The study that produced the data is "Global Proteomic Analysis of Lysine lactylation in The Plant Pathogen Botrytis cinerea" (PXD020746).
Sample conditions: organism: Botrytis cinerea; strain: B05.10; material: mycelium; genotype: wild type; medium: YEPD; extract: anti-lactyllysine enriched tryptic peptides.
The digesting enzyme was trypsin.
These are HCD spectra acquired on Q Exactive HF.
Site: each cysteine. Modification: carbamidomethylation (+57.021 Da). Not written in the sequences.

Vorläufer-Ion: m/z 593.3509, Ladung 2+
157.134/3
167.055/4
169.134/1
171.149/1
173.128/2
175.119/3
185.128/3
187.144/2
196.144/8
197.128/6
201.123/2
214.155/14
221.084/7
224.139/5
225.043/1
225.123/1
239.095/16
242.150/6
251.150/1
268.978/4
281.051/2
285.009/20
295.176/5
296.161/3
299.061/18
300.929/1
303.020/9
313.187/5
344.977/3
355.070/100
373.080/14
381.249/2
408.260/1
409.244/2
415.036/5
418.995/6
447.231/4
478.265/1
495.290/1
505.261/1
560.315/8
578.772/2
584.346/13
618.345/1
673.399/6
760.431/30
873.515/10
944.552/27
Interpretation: QIAISLINSAR
Reliability: almost certain
PTMs: none; Chemical formula: C51H92N16O16; Calculated mass: 1184.6877 Da; Error: -0.4 ppm; Explained intensity: 37%; Observed mass: 1184.687 Da
Matched peaks: 175.119 y1, 214.155 a2, 224.139 b2-H2O, 225.123 b2-NH3, 242.150 b2, 295.176 b3-H2O, 296.161 b3-NH3, 313.187 b3, 408.260 b4-H2O, 409.244 b4-NH3, 447.231 y4, 495.290 b5-H2O, 560.315 y5, 584.346 parent-H2O 2+, 673.399 y6, 760.431 y7, 873.515 y8, 944.552 y9